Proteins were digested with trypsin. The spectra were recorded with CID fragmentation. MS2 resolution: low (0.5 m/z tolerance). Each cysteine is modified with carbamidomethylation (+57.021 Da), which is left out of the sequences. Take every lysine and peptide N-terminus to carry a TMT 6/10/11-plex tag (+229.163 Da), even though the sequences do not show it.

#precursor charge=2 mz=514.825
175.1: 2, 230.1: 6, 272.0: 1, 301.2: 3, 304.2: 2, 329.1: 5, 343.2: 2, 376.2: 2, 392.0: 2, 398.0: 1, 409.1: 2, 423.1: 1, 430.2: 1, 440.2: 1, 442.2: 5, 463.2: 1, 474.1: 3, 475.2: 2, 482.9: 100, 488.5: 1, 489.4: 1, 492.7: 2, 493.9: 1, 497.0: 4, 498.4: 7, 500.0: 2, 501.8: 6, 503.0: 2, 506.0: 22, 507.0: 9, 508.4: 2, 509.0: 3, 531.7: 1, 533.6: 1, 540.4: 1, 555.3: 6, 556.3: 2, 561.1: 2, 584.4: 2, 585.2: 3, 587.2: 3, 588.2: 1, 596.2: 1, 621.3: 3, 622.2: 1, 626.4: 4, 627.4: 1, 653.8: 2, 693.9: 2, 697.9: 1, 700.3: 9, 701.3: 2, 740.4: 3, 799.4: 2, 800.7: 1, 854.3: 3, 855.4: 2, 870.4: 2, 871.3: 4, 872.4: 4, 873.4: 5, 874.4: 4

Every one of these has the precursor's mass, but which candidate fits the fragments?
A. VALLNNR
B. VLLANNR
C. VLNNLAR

B, sequence VLLANNR. How many b and y ions match? 6 for A, 10 for B and 7 for C.

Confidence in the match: 0.95
Assignments: 301.2: a1; 329.1: b1; 442.2: b2; 474.1: y4; 506.0: precursor-H2O++; 555.3: b3; 556.3: b3 iso1; 587.2: y5; 588.2: y5 iso1; 626.4: b4; 627.4: b4 iso1; 700.3: y6; 701.3: y6 iso1; 740.4: b5; 854.3: b6; 855.4: b6 iso1